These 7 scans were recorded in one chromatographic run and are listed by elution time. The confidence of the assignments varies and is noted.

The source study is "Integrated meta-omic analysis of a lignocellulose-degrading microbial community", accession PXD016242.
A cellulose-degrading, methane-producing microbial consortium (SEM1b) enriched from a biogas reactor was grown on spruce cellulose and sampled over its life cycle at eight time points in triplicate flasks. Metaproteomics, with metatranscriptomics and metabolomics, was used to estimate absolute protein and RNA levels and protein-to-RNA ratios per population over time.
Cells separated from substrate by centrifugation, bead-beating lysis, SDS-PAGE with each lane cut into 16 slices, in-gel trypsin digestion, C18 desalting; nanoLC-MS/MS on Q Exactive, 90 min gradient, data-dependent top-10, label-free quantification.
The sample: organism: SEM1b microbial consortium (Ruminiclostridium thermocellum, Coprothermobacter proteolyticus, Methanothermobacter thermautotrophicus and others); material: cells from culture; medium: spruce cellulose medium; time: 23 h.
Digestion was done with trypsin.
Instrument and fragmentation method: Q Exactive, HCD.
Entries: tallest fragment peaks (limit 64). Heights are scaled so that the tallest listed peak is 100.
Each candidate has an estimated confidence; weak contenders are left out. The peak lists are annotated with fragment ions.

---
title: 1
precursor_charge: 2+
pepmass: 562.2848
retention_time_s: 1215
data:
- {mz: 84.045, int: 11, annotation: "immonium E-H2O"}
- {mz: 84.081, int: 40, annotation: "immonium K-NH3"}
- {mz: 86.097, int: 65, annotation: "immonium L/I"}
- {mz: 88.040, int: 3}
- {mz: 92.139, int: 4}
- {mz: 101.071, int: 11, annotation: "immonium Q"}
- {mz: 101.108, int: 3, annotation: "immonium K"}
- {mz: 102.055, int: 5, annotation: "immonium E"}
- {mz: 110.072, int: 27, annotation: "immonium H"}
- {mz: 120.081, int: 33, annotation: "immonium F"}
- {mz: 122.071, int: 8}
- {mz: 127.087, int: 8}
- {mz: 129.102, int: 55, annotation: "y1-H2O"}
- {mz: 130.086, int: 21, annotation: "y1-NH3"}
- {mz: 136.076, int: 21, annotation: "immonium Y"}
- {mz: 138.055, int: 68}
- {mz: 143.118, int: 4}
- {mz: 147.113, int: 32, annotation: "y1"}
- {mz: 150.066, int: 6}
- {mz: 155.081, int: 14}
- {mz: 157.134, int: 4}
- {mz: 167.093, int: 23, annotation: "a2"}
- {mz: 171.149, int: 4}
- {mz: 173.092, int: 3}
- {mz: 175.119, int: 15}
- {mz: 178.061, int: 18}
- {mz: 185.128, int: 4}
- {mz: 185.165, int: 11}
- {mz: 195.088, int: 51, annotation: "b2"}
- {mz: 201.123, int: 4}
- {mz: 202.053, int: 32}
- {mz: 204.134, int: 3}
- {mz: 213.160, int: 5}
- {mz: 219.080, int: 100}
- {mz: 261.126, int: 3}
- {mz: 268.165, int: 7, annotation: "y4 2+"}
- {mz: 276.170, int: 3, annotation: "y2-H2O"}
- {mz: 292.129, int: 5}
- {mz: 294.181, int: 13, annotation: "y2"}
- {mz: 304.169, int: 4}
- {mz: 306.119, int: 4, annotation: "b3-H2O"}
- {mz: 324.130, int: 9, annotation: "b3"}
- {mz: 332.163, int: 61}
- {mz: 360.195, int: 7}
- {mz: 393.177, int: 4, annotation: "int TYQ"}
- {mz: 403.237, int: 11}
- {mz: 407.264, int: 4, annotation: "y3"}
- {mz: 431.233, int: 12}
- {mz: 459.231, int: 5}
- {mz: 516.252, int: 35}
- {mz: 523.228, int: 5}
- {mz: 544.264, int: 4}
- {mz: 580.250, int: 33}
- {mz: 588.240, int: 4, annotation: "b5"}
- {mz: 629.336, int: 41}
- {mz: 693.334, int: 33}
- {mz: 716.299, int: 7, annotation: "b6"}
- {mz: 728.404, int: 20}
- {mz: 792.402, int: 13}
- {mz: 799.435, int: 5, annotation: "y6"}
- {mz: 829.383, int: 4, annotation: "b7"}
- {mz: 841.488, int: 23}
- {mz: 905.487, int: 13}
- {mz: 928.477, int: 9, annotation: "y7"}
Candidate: GHETYQIFK with an M+1 precursor - 99%
Species: Thermoclostridium stercorarium

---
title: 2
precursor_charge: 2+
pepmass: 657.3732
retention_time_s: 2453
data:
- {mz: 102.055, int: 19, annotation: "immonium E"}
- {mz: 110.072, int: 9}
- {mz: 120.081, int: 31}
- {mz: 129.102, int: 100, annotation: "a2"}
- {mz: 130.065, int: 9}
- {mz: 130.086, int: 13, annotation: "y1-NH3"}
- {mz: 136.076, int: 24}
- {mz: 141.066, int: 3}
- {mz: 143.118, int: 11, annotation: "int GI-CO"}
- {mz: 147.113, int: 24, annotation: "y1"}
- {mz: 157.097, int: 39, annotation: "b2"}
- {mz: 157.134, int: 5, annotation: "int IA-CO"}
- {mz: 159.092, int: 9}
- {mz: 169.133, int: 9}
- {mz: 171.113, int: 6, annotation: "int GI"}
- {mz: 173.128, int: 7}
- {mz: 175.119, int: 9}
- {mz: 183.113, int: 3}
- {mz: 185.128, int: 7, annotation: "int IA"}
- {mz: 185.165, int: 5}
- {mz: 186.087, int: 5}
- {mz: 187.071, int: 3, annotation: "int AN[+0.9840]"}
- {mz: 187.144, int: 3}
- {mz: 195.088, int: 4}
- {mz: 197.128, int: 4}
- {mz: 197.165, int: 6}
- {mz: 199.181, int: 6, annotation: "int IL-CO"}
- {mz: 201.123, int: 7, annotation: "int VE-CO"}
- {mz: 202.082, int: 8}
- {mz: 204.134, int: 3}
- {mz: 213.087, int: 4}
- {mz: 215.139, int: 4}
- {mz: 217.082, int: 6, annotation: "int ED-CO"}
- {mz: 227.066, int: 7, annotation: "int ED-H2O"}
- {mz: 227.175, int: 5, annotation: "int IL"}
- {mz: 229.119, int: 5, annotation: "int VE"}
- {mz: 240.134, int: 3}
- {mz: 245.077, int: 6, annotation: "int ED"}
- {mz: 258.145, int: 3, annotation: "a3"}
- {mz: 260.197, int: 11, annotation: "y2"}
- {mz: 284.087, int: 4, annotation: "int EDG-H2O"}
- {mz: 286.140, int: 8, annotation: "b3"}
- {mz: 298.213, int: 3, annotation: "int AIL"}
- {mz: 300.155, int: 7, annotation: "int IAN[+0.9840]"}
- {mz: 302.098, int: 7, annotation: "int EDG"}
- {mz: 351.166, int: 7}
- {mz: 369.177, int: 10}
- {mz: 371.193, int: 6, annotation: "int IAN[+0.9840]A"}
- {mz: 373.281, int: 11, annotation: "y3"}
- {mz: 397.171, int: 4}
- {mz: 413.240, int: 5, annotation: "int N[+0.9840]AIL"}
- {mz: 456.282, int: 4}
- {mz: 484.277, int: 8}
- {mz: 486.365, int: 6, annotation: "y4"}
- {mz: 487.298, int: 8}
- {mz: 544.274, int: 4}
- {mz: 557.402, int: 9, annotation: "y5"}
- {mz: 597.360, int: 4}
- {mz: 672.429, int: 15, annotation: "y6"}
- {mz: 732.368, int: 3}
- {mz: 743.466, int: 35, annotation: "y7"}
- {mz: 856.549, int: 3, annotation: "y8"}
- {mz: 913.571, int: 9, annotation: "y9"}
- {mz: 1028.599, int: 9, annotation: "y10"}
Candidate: GVEDGIAN[+0.9840]AILIK - 99%
Species: Coprothermobacter proteolyticus

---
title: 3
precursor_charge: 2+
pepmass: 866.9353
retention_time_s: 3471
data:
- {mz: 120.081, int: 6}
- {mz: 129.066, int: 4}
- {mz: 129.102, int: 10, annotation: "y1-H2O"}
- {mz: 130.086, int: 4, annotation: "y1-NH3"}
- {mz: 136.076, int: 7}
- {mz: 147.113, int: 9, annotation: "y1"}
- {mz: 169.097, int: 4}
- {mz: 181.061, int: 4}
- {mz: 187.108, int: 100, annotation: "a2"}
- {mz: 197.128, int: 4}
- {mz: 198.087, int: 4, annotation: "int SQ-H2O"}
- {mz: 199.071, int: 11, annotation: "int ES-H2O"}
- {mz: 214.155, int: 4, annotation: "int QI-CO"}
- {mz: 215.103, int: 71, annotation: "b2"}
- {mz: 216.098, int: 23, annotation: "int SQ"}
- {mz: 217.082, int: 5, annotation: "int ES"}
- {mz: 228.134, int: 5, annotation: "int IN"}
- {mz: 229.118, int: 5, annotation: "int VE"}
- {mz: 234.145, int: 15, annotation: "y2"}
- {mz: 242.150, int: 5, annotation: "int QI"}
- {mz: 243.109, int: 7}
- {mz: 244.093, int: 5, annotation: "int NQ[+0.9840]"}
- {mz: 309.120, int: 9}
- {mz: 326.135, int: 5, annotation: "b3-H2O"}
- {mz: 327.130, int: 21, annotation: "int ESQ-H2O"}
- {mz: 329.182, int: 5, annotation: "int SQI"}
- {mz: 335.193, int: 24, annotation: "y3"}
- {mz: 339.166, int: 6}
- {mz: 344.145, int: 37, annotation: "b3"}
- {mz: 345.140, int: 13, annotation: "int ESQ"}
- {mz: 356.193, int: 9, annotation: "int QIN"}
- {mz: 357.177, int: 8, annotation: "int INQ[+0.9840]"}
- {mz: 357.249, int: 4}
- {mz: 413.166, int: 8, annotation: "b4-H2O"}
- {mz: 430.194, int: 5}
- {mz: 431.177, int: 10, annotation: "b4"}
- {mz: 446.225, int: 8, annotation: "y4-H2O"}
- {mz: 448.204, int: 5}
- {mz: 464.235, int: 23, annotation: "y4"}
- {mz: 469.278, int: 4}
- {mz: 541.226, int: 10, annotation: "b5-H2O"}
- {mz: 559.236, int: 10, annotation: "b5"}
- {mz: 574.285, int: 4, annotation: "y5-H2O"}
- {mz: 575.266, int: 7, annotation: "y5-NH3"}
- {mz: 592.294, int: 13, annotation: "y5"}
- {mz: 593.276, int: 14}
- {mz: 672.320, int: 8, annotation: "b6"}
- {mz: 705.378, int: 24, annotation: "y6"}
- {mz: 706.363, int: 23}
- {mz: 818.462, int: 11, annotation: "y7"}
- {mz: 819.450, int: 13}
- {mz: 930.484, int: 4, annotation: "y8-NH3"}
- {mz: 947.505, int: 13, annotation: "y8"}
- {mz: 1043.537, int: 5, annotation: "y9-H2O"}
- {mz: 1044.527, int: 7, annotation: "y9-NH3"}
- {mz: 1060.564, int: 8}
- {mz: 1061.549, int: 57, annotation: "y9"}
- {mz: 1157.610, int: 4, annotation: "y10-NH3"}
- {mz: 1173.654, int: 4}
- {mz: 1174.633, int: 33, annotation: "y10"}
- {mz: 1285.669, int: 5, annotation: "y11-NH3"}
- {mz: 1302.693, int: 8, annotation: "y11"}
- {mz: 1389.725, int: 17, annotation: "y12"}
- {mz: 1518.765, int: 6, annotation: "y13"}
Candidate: DVESQINQ[+0.9840]ILQETSK - 60%; or DVESQINQILQ[+0.9840]ETSK - 25%
The fragments leave the site open.
Species: Acetivibrio thermocellus

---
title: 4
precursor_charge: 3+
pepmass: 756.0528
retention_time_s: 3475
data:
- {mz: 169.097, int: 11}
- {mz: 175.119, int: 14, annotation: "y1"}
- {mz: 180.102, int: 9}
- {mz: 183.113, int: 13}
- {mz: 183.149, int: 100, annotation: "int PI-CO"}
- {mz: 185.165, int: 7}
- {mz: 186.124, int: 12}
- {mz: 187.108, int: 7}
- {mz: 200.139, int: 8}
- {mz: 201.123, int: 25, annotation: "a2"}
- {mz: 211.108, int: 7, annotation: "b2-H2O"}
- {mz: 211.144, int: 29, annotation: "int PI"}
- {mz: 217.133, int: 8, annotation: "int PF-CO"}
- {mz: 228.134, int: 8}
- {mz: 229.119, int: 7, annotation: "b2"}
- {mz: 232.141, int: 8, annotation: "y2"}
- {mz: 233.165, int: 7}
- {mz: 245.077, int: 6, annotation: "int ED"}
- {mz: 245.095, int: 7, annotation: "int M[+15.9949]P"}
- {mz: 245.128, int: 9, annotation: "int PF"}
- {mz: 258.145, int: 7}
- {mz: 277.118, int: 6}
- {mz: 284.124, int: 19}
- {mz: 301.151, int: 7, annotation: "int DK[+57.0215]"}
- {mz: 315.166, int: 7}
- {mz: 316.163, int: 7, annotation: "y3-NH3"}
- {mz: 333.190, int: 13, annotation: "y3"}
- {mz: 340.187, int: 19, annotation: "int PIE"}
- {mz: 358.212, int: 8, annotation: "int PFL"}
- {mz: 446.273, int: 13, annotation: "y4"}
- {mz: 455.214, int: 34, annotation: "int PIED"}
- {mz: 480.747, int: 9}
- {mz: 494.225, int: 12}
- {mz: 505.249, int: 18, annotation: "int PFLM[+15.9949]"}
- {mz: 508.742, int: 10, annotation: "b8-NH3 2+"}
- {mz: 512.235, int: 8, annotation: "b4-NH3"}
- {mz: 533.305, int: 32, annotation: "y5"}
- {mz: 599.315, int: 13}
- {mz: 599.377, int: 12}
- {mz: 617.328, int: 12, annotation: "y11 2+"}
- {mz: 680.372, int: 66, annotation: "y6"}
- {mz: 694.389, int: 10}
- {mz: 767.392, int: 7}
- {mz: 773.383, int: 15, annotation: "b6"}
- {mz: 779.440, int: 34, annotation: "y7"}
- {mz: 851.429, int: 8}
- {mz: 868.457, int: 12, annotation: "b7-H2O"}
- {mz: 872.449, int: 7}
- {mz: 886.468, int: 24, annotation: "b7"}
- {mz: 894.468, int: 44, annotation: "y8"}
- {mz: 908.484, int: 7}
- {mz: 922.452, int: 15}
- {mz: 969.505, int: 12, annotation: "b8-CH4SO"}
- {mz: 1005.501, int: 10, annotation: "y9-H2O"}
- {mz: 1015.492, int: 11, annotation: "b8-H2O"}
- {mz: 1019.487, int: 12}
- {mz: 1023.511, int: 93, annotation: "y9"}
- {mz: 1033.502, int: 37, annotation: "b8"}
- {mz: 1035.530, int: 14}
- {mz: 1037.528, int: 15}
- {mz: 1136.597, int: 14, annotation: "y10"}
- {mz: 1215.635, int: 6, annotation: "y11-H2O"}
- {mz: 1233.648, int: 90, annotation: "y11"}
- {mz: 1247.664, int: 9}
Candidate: EVDK[+57.0215]PFLM[+15.9949]PIEDVFSITGR - 65%; or EVD[+57.0215]KPFLM[+15.9949]PIEDVFSITGR - 10%
The fragments leave the site open.

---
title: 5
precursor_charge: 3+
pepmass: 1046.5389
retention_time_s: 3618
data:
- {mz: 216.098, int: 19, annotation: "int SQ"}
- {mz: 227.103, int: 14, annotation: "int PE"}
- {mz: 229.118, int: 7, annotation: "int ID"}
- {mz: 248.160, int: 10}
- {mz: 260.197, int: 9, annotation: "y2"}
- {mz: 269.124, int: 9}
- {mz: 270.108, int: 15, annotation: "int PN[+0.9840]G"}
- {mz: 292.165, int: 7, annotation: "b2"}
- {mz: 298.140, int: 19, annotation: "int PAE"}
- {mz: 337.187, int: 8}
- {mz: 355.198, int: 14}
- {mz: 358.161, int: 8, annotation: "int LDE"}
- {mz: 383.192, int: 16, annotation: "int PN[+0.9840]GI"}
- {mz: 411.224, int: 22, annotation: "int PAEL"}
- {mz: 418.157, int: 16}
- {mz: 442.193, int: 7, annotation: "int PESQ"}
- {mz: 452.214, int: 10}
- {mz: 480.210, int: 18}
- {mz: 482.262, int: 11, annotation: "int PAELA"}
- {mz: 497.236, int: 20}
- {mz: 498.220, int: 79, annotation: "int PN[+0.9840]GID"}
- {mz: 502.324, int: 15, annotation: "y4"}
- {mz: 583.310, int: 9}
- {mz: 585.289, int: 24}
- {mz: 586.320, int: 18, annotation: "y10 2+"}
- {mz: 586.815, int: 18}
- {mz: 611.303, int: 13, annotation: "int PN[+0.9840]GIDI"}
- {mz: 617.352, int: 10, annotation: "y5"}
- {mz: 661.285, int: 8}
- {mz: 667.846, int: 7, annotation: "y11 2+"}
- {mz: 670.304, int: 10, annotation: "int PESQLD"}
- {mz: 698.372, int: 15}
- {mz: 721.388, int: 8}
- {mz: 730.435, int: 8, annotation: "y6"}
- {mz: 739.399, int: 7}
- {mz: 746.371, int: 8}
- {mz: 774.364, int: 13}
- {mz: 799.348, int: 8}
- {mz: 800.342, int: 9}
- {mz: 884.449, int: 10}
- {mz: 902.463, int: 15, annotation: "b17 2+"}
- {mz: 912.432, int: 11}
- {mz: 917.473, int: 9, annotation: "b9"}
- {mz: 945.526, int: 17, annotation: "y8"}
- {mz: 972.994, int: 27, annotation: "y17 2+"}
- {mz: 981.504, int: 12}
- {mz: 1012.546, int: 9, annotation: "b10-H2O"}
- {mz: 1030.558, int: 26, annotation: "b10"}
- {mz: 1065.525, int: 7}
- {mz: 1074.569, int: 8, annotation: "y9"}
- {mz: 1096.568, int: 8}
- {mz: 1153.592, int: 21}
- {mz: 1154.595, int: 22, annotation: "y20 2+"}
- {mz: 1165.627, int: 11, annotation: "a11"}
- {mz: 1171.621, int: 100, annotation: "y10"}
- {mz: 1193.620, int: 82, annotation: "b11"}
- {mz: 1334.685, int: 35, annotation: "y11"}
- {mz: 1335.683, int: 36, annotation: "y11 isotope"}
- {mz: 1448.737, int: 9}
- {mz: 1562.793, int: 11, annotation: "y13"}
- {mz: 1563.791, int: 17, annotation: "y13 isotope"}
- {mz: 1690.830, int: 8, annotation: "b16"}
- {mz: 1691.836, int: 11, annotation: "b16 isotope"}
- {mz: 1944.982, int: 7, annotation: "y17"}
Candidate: KYPAELAGSLYPN[+0.9840]GIDIYPESQLDELIK - 95%
Species: Coprothermobacter proteolyticus

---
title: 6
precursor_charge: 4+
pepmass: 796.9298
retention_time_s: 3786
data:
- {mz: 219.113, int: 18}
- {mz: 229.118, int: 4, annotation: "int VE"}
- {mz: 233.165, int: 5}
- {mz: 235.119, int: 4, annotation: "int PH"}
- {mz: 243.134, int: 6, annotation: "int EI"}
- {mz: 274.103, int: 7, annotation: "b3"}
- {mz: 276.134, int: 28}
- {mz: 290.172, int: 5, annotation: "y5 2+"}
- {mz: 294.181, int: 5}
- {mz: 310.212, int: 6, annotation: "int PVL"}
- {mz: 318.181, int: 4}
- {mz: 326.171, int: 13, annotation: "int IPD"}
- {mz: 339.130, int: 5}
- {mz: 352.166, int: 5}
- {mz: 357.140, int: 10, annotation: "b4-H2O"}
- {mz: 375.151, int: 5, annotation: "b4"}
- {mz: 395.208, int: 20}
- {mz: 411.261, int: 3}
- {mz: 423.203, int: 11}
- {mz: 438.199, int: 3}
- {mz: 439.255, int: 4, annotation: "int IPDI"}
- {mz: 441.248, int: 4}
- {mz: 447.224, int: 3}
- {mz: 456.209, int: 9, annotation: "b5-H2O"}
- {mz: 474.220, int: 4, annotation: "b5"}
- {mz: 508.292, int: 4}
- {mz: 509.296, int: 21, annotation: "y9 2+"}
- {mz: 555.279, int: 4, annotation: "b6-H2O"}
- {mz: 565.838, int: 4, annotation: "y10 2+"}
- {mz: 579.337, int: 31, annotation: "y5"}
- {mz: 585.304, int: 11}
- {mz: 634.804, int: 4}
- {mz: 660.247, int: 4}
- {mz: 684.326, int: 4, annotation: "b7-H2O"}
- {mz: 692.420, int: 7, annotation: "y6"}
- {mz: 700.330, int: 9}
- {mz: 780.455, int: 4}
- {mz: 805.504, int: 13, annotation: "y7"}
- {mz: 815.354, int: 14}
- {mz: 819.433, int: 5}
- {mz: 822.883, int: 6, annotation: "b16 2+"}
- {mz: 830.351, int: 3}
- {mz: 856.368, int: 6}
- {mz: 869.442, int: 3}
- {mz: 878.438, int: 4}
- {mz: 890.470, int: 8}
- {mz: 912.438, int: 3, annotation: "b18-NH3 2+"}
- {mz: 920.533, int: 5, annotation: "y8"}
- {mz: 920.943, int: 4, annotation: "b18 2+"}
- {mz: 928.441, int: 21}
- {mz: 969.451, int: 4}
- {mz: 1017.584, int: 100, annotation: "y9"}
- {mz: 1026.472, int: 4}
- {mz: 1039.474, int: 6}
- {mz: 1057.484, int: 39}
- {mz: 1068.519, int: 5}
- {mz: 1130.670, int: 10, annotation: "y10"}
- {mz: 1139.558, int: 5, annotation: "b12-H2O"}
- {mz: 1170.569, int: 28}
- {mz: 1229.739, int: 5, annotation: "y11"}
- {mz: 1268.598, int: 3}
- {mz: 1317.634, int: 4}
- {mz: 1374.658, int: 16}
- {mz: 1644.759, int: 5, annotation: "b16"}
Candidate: TDGTVVEIAVGDKDEDPVLVIPDILPHLGR with an M+2 precursor - 90%
Species: Coprothermobacter proteolyticus

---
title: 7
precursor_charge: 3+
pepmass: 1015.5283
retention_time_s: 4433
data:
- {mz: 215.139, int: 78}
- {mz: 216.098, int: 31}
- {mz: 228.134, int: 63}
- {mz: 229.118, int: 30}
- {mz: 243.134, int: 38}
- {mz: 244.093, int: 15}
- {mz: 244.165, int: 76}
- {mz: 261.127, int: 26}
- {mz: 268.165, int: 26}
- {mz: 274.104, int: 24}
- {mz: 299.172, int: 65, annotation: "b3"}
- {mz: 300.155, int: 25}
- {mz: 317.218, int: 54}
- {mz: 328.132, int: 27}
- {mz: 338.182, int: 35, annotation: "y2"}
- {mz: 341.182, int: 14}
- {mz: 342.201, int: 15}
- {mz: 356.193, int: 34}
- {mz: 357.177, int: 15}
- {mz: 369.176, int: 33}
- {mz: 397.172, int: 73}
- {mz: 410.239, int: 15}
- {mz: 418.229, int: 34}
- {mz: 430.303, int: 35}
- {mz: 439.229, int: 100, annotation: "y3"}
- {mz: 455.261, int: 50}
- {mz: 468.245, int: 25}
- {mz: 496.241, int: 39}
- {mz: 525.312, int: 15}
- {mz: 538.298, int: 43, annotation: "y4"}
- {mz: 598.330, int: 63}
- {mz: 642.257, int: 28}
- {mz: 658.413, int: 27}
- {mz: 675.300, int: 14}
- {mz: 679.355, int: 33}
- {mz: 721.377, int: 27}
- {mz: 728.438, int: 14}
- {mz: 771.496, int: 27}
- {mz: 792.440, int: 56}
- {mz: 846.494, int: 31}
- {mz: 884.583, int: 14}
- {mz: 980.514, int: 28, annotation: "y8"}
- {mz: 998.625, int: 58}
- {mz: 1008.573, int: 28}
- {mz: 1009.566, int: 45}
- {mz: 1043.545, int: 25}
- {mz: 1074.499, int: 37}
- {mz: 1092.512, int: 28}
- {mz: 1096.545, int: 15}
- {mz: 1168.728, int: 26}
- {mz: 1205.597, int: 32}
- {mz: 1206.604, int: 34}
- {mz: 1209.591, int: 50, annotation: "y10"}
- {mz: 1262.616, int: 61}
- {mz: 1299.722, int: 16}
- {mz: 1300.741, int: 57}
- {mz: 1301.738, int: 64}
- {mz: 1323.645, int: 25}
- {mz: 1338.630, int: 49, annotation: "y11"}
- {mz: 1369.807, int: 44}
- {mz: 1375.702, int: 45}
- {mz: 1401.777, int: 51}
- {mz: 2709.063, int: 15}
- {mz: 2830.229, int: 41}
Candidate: NAITYNGGLLITLFDVENDTNNLVTYR with an M+1 precursor - 70%; or NAITYN[+0.9840]GGLLITLFDVENDTNNLVTYR - 15%
A deamidated peptide is hard to tell from a heavier isotope of the unmodified one.
Species: Acetivibrio thermocellus